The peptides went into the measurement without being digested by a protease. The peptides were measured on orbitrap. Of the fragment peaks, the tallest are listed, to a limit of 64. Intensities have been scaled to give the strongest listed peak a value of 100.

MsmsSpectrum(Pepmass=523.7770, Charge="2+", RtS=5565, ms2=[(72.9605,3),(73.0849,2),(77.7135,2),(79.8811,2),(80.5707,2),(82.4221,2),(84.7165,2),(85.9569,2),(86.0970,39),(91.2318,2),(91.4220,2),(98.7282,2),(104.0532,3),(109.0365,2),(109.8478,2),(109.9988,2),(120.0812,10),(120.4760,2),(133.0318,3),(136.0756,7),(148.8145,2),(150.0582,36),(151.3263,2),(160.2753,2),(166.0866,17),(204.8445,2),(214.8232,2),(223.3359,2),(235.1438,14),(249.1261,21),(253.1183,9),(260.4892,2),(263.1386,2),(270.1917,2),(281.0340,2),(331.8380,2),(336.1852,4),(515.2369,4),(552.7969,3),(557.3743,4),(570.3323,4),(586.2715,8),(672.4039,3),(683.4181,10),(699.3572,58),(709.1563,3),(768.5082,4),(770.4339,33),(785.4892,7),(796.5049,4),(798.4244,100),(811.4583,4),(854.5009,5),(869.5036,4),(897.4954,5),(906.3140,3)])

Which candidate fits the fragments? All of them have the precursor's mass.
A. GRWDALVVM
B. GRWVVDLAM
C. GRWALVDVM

Option A, GRWDALVVM. The b and y ions that match come to 7 for A, 2 for B and 4 for C.

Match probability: 99%
Ion assignments:
Imm-L/I	86.0970
Imm-M	104.0532
y1+	150.0582
y2+	249.1261
b4+	515.2369
b5+	586.2715
b6+	699.3572
a7+	770.4339
b7+	798.4244
a8+	869.5036
b8+	897.4954